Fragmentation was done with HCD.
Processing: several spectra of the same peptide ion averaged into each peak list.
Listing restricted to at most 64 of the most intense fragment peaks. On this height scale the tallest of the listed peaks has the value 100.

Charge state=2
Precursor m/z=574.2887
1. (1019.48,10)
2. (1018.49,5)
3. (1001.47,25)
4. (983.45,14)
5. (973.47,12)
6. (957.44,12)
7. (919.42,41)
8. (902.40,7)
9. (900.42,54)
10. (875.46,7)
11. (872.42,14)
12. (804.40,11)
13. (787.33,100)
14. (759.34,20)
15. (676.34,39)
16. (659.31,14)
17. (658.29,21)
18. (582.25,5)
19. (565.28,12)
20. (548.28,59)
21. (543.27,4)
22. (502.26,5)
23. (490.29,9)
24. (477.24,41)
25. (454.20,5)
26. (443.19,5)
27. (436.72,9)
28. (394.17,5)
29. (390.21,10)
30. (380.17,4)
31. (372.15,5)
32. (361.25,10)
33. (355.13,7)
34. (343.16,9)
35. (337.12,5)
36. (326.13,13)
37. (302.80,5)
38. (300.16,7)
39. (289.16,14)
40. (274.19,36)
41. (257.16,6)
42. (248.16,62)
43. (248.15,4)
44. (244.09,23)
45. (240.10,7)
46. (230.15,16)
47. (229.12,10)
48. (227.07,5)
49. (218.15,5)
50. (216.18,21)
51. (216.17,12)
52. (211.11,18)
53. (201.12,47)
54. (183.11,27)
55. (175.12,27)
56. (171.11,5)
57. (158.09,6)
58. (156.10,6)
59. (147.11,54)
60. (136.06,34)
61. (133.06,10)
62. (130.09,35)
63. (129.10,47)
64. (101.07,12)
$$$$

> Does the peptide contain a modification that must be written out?
None.

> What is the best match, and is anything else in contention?
- GSQNRDEITK, probability 0.99

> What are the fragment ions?
- 147.11: y1
- 248.16: y2
- 361.25: y3
- 490.29: y4
- 875.46: y7
- 502.26: y8^2+
- 543.27: b5
- 658.29: b6
- 787.33: b7
- 394.17: b7^2+
- 900.42: b8
- 1001.47: b9
- 129.10: y1-H2O
- 130.09: y1-NH3
- 230.15: y2-H2O
- 983.45: b9-H2O
- 759.34: a7
- 872.42: a8
- 973.47: a9
- 565.28: prec-H2O^2+
- 101.07: immonium Q

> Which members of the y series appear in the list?
y1, y2, y3, y4, y7 and y8.

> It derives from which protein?
Chorismate synthase (aroC, P12008), residues 256 to 265.

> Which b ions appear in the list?
b5, b6, b7, b8 and b9.